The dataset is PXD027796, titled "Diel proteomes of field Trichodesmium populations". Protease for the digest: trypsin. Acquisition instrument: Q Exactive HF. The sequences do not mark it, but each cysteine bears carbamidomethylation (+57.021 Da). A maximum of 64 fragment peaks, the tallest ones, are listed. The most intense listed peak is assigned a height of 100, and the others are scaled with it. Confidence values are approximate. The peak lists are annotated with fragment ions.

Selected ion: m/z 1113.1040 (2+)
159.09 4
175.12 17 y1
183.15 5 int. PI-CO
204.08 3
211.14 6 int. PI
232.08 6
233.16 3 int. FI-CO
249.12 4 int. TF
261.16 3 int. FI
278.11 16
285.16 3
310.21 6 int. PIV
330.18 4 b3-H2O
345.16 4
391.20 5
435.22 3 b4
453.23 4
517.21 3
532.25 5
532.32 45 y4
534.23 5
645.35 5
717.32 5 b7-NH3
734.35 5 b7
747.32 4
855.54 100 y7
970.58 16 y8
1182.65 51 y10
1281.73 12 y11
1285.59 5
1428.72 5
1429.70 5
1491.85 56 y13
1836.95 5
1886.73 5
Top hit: VTFSNGQPIVPDDPIIPFIR, 90%
Modifications: none
Formula: C104H161N25O29
Theoretical neutral mass: 2224.1892 Da
Matched intensity: 79%
Cleavages seen: 8 of 19
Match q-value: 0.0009
Observed mass: 2224.193 Da